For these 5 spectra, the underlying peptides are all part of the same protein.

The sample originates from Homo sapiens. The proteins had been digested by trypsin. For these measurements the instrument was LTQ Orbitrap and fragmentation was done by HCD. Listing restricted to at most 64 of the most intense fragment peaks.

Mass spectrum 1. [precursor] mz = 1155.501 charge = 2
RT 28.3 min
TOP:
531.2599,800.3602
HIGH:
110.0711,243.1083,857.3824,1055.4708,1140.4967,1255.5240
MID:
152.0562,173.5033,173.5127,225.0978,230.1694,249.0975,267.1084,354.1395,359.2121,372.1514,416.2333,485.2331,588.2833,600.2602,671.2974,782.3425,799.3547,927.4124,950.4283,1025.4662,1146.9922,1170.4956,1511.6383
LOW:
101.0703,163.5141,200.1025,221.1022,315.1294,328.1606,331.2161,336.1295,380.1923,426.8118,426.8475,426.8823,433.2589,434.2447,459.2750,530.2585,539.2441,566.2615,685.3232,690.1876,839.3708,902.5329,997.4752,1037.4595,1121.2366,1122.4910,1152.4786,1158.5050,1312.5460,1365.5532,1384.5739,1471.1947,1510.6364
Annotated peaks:
y2 243.1083
y3 372.1514
y4 485.2331
y5 600.2602
y6 671.2974
y7 799.3547
y9 927.4124
y11 1055.4708
y12 1170.4956
y16 1510.6364
b1 359.2121
b2 416.2333
b3 531.2599
b4 588.2833
b6 800.3602
b7 857.3824
b9 1025.4662
b10 1140.4967
b11 1255.5240
b12 1312.5460
b15 1511.6383
y2-H2O 225.0978
y3-H2O 354.1395
y11-H2O 1037.4595
y12-H2O 1152.4786
b6-H2O 782.3425
b7-H2O 839.3708
b10-H2O 1122.4910
a1 331.2161
a9 997.4752
parent-NH3(2+) 1146.9922
int. AQ 200.1025
int. EH-H2O 249.0975
int. EH 267.1084
int. QAD 315.1294
int. AGAQ 328.1606
int. LEH 380.1923
imm(Q) 101.0703
imm(H) 110.0711
tag ion 230.1694
Top hit: [TMT6plex]-EGDGPDGPADDGAGAQADLEHS, confident

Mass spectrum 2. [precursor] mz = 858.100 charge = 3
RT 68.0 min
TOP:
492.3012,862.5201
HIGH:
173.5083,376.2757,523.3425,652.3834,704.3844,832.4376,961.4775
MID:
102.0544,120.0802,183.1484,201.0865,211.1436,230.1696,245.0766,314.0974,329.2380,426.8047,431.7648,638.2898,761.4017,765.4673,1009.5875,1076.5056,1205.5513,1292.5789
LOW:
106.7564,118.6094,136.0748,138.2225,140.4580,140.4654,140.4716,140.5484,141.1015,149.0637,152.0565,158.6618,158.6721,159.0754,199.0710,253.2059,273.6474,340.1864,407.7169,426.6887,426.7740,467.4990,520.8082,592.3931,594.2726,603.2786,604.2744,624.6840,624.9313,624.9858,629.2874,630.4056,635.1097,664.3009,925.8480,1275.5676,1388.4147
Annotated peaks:
y1 376.2757
y2 523.3425
y3 652.3834
y4 765.4673
y5 862.5201
y5(2+) 431.7648
y6 1009.5875
b1 329.2380
b2 492.3012
b4 704.3844
b5 761.4017
b6 832.4376
b7 961.4775
b8 1076.5056
b9 1205.5513
b10 1292.5789
int. SA 159.0754
int. PL-CO 183.1484
int. AE 201.0865
int. PL 211.1436
int. ED 245.0766
int. PLE 340.1864
imm(E) 102.0544
imm(F) 120.0802
imm(Y) 136.0748
tag ion 230.1696
Top hit: [TMT6plex]-VYPN[Deamidated]GAEDESAEAFPLEFK[TMT6plex], confident

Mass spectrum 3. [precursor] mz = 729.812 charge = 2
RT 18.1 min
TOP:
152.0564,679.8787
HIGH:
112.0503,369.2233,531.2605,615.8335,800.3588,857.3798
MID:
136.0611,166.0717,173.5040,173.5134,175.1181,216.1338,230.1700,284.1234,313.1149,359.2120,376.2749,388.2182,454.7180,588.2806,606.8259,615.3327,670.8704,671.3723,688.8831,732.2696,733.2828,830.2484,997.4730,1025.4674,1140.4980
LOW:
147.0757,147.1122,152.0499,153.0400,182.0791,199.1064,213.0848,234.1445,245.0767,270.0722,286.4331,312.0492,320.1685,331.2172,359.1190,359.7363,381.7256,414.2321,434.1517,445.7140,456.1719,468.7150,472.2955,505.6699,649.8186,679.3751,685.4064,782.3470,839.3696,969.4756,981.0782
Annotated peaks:
y2 147.0757
y5 434.1517
b1 359.2120
b3 531.2605
b4 588.2806
b6 800.3588
b7 857.3798
b9 1025.4674
b10 1140.4980
b6-H2O 782.3470
b7-H2O 839.3696
a1 331.2172
a9 997.4730
int. PAD 284.1234
int. ADDG 359.1190
int. PADDG 456.1719
tag ion 230.1700
Top hit: [TMT6plex]-EGDGPDGPADDGAG, confident

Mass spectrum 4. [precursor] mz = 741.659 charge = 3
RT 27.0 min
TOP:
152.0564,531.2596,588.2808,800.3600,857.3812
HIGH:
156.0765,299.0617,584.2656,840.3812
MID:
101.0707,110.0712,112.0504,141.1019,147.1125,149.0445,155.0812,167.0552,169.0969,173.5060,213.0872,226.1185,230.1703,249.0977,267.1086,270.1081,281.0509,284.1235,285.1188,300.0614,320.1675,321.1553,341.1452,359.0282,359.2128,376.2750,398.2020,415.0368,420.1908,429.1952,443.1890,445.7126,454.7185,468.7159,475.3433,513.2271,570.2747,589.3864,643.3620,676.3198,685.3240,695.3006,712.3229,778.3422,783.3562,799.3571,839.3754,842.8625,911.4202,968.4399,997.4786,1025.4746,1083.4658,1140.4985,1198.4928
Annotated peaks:
y1 156.0765
y2 285.1188
y3 398.2020
y4 513.2271
y5 584.2656
y6 712.3229
y7 783.3562
y8 840.3812
y9 911.4202
y10 968.4399
y11 1083.4658
y12 1198.4928
b1 359.2128
b3 531.2596
b4 588.2808
b6 800.3600
b7 857.3812
b9 1025.4746
b10 1140.4985
y2-H2O 267.1086
y6-NH3 695.3006
b4-H2O 570.2747
b7-H2O 839.3754
a9 997.4786
int. PA-CO 141.1019
int. GP 155.0812
int. PA 169.0969
int. PD 213.0872
int. GPA 226.1185
int. DGP 270.1081
int. PAD 284.1235
int. DGPA 341.1452
int. ADLE 429.1952
imm(Q) 101.0707
imm(H) 110.0712
tag ion 230.1703
Top hit: [TMT6plex]-EGDGPDGPADDGAGAQADLEH, confident

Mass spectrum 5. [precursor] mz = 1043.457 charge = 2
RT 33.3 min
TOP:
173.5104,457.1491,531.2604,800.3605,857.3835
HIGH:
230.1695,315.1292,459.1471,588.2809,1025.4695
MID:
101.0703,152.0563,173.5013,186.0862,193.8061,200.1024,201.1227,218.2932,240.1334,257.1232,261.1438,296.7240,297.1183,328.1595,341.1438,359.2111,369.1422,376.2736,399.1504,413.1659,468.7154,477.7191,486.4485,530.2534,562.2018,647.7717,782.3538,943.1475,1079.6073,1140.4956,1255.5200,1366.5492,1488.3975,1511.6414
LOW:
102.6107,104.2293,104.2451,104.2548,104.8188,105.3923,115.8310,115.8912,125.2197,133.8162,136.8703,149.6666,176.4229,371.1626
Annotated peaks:
y2 261.1438
b1 359.2111
b3 531.2604
b4 588.2809
b6 800.3605
b7 857.3835
b9 1025.4695
b10 1140.4956
b11 1255.5200
b15 1511.6414
b6-H2O 782.3538
int. GAG 186.0862
int. AQ 200.1024
int. GAQ 257.1232
int. QAD 315.1292
int. AGAQ 328.1595
int. DGPA 341.1438
int. PADD 399.1504
imm(Q) 101.0703
tag ion 230.1695
Top hit: [TMT6plex]-EGDGPDGPADDGAGAQADLE, confident

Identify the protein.
Pro-opiomelanocortin (POMC, P01189).

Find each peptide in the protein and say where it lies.
VYPNGAEDESAEAFPLEFK (159-177), EGDGPDGPADDGAG (187-200), EGDGPDGPADDGAGAQADLE (187-206), EGDGPDGPADDGAGAQADLEH (187-207), EGDGPDGPADDGAGAQADLEHS (187-208).

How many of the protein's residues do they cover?
41 of 267 residues; coverage 15%.